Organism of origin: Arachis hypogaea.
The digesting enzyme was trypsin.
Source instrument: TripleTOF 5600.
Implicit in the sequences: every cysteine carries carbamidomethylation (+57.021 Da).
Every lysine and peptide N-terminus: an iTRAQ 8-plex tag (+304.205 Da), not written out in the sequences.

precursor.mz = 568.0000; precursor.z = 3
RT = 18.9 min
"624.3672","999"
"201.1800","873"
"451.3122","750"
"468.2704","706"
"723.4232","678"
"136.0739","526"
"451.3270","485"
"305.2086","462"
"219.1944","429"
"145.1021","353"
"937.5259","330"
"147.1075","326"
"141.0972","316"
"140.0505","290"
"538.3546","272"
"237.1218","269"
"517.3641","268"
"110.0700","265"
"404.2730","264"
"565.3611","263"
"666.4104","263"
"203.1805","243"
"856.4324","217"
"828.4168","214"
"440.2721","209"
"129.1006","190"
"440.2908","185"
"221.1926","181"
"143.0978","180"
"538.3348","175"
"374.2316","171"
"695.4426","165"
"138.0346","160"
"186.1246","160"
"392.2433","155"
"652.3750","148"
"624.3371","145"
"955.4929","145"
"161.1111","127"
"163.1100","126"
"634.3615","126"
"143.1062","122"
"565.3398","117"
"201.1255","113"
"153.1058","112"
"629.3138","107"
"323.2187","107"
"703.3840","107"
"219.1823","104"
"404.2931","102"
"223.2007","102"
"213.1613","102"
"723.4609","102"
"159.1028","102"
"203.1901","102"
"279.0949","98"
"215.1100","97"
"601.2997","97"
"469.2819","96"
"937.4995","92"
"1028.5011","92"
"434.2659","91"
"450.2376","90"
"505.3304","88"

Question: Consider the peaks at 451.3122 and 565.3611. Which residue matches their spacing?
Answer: Delta = 114.0489; match: asparagine (N) (residue mass 114.0429).

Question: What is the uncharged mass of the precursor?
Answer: Multiplying (m/z − 1.00728) by 3 gives a neutral mass of 1700.978 Da.

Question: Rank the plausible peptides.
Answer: YVGVVDVTNK (99%)

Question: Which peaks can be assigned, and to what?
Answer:
- y1, 451.3122
- y2, 565.3611
- y3, 666.4104
- b1, 468.2704
- b3, 624.3672
- b4, 723.4232
- b6, 937.5259
- y4-H2O^2, 374.2316
- Y immonium, 136.0739

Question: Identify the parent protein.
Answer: ACT domain-containing protein (Ahy_B03g068763, A0A445AAT5), residues 855 to 864 (other genes whose proteins hold it: 1).

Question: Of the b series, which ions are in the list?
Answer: b1, b3, b4 and b6.

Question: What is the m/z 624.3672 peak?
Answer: At m/z 624.3672 the ion is b3, which denotes the first 3 residues (YVG), charge 1+.